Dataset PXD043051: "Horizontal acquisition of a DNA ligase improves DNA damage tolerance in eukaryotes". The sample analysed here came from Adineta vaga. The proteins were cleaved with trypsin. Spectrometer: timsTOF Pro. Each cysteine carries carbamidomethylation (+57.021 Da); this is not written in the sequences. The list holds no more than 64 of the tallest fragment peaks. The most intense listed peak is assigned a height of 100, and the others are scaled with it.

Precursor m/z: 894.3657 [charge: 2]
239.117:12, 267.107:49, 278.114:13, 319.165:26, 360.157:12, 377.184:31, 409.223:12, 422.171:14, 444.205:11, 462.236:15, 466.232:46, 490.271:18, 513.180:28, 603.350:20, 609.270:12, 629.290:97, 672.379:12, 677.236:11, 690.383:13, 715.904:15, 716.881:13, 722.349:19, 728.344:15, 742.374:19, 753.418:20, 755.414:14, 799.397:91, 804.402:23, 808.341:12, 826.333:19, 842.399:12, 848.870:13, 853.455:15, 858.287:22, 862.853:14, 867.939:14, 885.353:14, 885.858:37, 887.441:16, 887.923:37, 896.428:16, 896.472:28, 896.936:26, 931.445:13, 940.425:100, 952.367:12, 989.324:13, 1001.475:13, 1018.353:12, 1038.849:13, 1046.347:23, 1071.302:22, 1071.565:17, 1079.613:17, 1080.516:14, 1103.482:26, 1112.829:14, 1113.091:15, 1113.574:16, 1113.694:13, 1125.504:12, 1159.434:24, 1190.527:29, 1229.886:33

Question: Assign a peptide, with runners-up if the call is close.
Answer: HEMDCNAMGIYFGDK (near certain)

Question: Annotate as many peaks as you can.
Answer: y5 at 629.290, y7 at 799.397, b2 at 267.107, y4 at 466.232, p-NH3++ at 885.858, b4 at 513.180, y3 at 319.165, b10 at 1159.434, b9 at 1046.347, b7 at 858.287, y6 at 742.374, p-H2O++ at 885.353, y9 at 1001.475, b8 at 989.324, a9 at 1018.353, a2 at 239.117

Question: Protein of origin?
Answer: Uncharacterized protein (EDS130_LOCUS22833, A0A814T1B8, Adineta ricciae), residues 579 to 593; the same sequence is also encoded elsewhere (other genes: 15).

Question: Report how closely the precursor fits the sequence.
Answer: From the calculated m/z, 894.3629, an error of +3.1 ppm follows.

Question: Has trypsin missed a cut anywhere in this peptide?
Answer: Zero.

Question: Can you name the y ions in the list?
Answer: y3, y4, y5, y6, y7 and y9.